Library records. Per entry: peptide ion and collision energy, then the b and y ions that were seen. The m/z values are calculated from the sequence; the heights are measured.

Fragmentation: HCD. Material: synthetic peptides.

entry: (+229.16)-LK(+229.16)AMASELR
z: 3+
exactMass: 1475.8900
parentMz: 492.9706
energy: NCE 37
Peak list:
(288.203,100%) <y2+>
(595.354,98%) <b7++>
(175.119,69%) <y1+>
(530.833,48%) <b6++>
(487.317,34%) <b5++>
(451.799,25%) <b4++>
(567.829,21%) <y8++>
(651.896,20%) <b8++>
(386.278,17%) <b3++>
(343.254,15%) <b1+>
(350.760,14%) <b2++>
(777.392,11%) <y7+>
(575.315,10%) <y5+>
(706.355,9%) <y6+>
(504.278,4%) <y4+>
(1060.659,2%) <b6+>
(417.246,1%) <y3+>

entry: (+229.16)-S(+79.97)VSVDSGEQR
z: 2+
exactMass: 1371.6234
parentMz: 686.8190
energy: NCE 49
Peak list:
(576.274,100%) <y5+>
(175.119,97%) <y1+>
(303.178,93%) <y2+>
(397.169,15%) <b1+>
(489.242,12%) <y4+>
(691.301,8%) <y6+>
(877.401,8%) <y8+>
(790.369,4%) <y7+>
(432.220,3%) <y3+>
(976.469,3%) <y9+>
(583.269,2%) <b3+>
(797.364,2%) <b5+>

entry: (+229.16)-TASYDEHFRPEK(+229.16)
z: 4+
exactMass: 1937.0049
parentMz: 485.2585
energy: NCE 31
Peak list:
(453.274,100%) <y5++>
(521.803,84%) <y6++>
(767.377,80%) <b5+>
(489.287,72%) <b3+>
(643.838,72%) <y8++>
(348.205,49%) <y6+++>
(586.325,47%) <y7++>
(391.219,26%) <y7+++>
(896.420,26%) <b6+>
(402.255,23%) <b2+>
(652.350,19%) <b4+>
(602.371,18%) <y3+>
(379.740,17%) <y4++>
(376.276,13%) <y1+>
(725.370,13%) <y9++>
(429.561,12%) <y8+++>
(483.916,8%) <y9+++>
(517.243,8%) <b7++>
(331.218,7%) <b1+>
(768.886,7%) <y10++>
(301.689,6%) <y3++>
(804.404,6%) <y11++>
(446.221,4%) <b9+++>
(505.318,3%) <y2+>
(512.926,3%) <y10+++>
(478.572,2%) <b10+++>
(521.586,2%) <b11+++>
(536.605,2%) <y11+++>
(668.828,2%) <b9++>
(717.354,1%) <b10++>

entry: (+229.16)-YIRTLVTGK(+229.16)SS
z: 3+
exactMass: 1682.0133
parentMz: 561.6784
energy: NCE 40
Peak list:
(708.409,100%) <y5+>
(607.361,58%) <y4+>
(807.477,35%) <y6+>
(331.713,31%) <b3++>
(393.234,27%) <b1+>
(506.318,24%) <b2+>
(488.313,15%) <b6++>
(550.340,15%) <y3+>
(438.779,13%) <b5++>
(920.561,10%) <y7+>
(1021.609,10%) <y8+>
(193.082,8%) <y2+>
(382.237,8%) <b4++>
(645.901,8%) <y10++>
(567.348,6%) <b8++>
(589.359,6%) <y9++>
(662.419,6%) <b3+>
(876.550,6%) <b5+>
(354.708,5%) <y5++>
(975.619,5%) <b6+>
(1133.688,5%) <b8+>
(538.837,3%) <b7++>
(106.050,2%) <y1+>

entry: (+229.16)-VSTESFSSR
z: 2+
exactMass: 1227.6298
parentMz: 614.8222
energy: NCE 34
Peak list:
(175.119,100%) <y1+>
(329.239,100%) <b1+>
(583.283,69%) <y5+>
(900.406,61%) <y8+>
(646.361,59%) <b4+>
(733.393,42%) <b5+>
(416.271,23%) <b2+>
(880.461,23%) <b6+>
(967.493,20%) <b7+>
(262.151,14%) <y2+>
(517.318,14%) <b3+>
(1054.525,14%) <b8+>
(349.183,11%) <y3+>
(813.374,11%) <y7+>
(496.251,8%) <y4+>
(712.326,8%) <y6+>

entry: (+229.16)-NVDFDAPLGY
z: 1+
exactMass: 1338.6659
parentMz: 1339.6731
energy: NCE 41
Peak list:
(558.308,100%) <b3+>
(344.213,89%) <b1+>
(820.404,73%) <b5+>
(443.282,23%) <b2+>
(705.377,12%) <b4+>
(891.441,5%) <b6+>
(182.081,2%) <y1+>
(239.103,2%) <y2+>
(449.239,2%) <y4+>
(352.187,1%) <y3+>
(988.494,1%) <b7+>

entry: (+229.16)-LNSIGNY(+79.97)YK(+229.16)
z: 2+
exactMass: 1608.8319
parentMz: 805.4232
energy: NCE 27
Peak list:
(657.413,100%) <b4+>
(953.433,86%) <y5+>
(343.254,65%) <b1+>
(376.276,46%) <y1+>
(457.297,45%) <b2+>
(544.329,40%) <b3+>
(1267.592,26%) <y8+>
(1153.549,21%) <y7+>
(539.339,20%) <y2+>
(1066.517,18%) <y6+>
(714.435,14%) <b5+>
(782.369,14%) <y3+>
(896.412,14%) <y4+>
(1071.507,9%) <b7+>

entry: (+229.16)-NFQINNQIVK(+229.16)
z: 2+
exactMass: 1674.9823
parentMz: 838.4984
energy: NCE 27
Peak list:
(376.276,100%) <y1+>
(619.340,63%) <b3+>
(475.344,53%) <y2+>
(944.573,49%) <y6+>
(344.213,41%) <b1+>
(732.424,39%) <b4+>
(1201.653,36%) <b8+>
(491.282,34%) <b2+>
(1088.569,32%) <b7+>
(1300.721,32%) <b9+>
(1057.657,31%) <y7+>
(588.428,24%) <y3+>
(846.467,24%) <b5+>
(1185.715,21%) <y8+>
(1332.784,18%) <y9+>
(960.510,17%) <b6+>
(716.487,14%) <y4+>

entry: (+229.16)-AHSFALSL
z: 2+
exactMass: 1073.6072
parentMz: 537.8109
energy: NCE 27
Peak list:
(372.206,100%) <b5++>
(428.748,30%) <b6++>
(472.264,24%) <b7++>
(336.687,19%) <b4++>
(219.134,18%) <y2+>
(743.404,16%) <b5+>
(856.488,8%) <b6+>
(672.367,5%) <b4+>
(438.266,4%) <b2+>
(525.298,4%) <b3+>
(332.218,3%) <y3+>
(132.102,2%) <y1+>

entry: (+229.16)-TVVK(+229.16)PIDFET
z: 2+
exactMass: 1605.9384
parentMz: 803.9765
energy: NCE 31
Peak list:
(606.392,100%) <b7++>
(744.447,48%) <b9++>
(679.926,17%) <b8++>
(548.878,14%) <b6++>
(529.355,10%) <b3+>
(430.286,9%) <b2+>
(331.218,8%) <b1+>
(886.613,8%) <b4+>
(1078.598,8%) <y7+>
(1177.667,6%) <y8+>
(721.340,5%) <y6+>
(1276.735,4%) <y9+>
(492.336,1%) <b5++>
(1211.776,1%) <b7+>